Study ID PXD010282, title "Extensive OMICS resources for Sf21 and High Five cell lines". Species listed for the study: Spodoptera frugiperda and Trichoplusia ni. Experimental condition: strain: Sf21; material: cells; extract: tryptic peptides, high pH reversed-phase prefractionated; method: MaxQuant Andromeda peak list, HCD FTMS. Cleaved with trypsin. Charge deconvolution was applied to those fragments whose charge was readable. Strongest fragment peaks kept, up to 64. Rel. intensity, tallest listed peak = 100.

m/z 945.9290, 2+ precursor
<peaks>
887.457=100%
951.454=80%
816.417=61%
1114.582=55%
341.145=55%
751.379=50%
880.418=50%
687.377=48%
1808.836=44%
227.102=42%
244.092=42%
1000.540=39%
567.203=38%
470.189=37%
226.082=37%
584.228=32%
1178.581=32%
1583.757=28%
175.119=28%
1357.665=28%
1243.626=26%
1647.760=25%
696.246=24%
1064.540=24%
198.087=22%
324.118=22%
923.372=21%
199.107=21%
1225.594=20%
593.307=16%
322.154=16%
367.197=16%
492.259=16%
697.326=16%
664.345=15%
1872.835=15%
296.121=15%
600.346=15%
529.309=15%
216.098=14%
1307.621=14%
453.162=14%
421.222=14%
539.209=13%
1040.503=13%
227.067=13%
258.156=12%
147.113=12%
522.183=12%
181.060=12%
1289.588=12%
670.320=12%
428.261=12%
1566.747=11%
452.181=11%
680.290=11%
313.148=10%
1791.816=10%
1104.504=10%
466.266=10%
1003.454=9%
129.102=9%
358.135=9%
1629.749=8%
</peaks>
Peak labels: 175.12 y1 +R | 322.15 y2 +M[+15.9949] | 421.22 y3 +V | 492.26 y4 +A | 593.31 y5 +T | 664.35 y6 +A | 751.38 y7 +S | 880.42 y8 +E | 951.45 y9 +A | 1064.54 y10 +L | 1178.58 y11 +N | 1307.62 y12 +E | 1647.76 y15 +PEN | 244.09 b2 +QD | 341.15 b3 +P | 470.19 b4 +E | 584.23 b5 +N | 258.16 y2-CH4SO | 428.26 y4-CH4SO | 529.31 y5-CH4SO | 600.35 y6-CH4SO | 687.38 y7-CH4SO | 816.42 y8-CH4SO | 887.46 y9-CH4SO | 1000.54 y10-CH4SO | 1114.58 y11-CH4SO | 1243.63 y12-CH4SO | 1357.67 y13-CH4SO | 1583.76 y15-CH4SO | 1629.75 y15-H2O | 226.08 b2-H2O | 227.07 b2-NH3 | 324.12 b3-NH3 | 452.18 b4-H2O | 453.16 b4-NH3 | 567.20 b5-NH3 | 696.25 b6-NH3 | 923.37 b8-NH3 | 216.10 a2 | 313.15 a3 | 199.11 internal PE-CO | 227.10 internal PE | 358.14 internal NEN
Top hit: QDPENENLAESATAVM[+15.9949]R
ID confidence: 0.99
Modified residues: oxidation on M16; Calculated monoisotopic mass: 1889.8425 Da; Precursor error: +0.5 ppm; Backbone bonds with an ion: 15 of 16; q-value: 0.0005; Order not fixed by the main ion series: Q1-D2